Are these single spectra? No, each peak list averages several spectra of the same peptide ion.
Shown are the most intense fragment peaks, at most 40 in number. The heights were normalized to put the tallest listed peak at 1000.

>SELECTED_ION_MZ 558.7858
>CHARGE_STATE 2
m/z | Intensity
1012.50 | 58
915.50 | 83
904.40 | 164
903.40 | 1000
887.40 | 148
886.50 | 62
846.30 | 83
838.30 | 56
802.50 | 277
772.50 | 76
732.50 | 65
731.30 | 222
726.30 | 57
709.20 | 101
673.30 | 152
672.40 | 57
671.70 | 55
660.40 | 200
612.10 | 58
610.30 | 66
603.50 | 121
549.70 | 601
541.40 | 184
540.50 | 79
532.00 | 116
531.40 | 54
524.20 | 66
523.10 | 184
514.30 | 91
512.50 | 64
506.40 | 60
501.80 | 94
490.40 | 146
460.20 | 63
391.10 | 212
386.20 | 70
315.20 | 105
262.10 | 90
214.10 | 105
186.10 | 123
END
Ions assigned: y8 903.40 | precursor-H2O^2+ 549.70 | y3 391.10 | y8 iso1 904.40 | y4 490.40 | a2 186.10 | y5 603.50 | b2 214.10 | b7-NH3 709.20 | y9^2+ 501.80 | b5 514.30 | y2 262.10 | y7 846.30 | b6-NH3 610.30 | y8-NH3 886.50 | b7 726.30 | b8-NH3 838.30
Leading candidate: NVGNELVESR
ID confidence: very strong
Other possibilities: none
Modified residues: none
Elemental formula: C45H77N15O18
Theoretical neutral mass: 1115.5571 Da
Explained intensity: 56%
Protein: GRIP and coiled-coil domain-containing protein C365.11 (SPBC365.11, Q9Y7X7)
Protein positions: 155-164
Order not fixed by the main ion series: N4-E5, S9-R10

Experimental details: The sample is from Schizosaccharomyces pombe. Fragmentation by CID. Fragment masses are of low resolution, good to about 0.5 m/z.